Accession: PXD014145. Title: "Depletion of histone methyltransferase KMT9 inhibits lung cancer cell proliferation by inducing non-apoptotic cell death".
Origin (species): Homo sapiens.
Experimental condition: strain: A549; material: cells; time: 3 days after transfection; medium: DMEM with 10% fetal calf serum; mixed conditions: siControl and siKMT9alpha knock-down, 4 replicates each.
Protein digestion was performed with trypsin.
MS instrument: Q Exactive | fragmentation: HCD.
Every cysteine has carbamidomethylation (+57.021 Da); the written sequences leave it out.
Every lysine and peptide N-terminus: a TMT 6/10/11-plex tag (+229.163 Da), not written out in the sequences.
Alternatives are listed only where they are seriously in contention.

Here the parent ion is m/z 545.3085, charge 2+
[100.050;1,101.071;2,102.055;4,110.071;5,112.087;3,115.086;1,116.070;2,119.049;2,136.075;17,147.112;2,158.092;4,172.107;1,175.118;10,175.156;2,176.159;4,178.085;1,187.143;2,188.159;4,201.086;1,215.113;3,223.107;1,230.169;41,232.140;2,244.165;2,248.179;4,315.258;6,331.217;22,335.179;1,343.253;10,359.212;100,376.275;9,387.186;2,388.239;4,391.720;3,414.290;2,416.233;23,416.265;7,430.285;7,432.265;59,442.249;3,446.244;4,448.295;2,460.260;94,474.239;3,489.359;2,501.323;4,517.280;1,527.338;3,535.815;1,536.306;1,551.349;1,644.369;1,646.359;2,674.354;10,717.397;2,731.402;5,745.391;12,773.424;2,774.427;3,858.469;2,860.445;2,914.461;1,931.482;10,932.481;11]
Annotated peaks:
  102.06 Imm-E
  112.09 Imm-R-NH3
  158.09 y1-NH3
  175.12 y1
  215.11 y2-NH3
  230.17 cleaved tag
  232.14 y2
  331.22 a1
  359.21 b1
  387.19 internal-SVEA
  416.27 y4
  446.24 b2
  536.31 prec-H2O(2+)
  644.37 y6
  646.36 a4
  674.35 b4
  717.40 a5
  731.40 y7
  745.39 b5
  858.47 b6
Sequence: ESVEAIGR 0.98
Theoretical neutral mass: 1088.6029 Da
Share of listed intensity explained: 42%
Protein match: Ferry endosomal RAB5 effector complex subunit 3 (FERRY3, Q9NQ89)
Residues: 255-262
Neutral mass: 1088.602 Da